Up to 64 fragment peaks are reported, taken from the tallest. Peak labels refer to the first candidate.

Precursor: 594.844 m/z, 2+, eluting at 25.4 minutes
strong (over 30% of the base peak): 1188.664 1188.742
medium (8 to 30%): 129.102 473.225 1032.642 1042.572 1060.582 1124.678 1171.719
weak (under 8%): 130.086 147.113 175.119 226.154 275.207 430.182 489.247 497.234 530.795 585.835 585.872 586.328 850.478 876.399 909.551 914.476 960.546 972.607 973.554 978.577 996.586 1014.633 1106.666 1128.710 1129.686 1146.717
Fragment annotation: 147.113 -> y1, 275.207 -> y2, 973.554 -> y7, 1060.582 -> y8, 530.795 -> y8(2+), 914.476 -> b7, 1042.572 -> b8, 129.102 -> y1-H2O, 130.086 -> y1-NH3, 909.551 -> y7-CH4SO, 996.586 -> y8-CH4SO, 850.478 -> b7-CH4SO, 978.577 -> b8-CH4SO, 585.835 -> precursor-H2O(2+), 586.328 -> precursor-NH3(2+)
Candidates:
* KSYM[Oxidation]KFLKK (90%)
Monoisotopic mass: 1187.6737 Da; Backbone bonds with an ion: 4 of 8; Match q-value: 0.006; Observed mass: 1187.673 Da

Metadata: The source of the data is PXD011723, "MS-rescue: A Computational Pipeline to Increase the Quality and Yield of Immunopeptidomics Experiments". This one is from Homo sapiens. Measurement was carried out with no protease digestion. The experiment used Orbitrap Fusion Lumos as its mass spectrometer.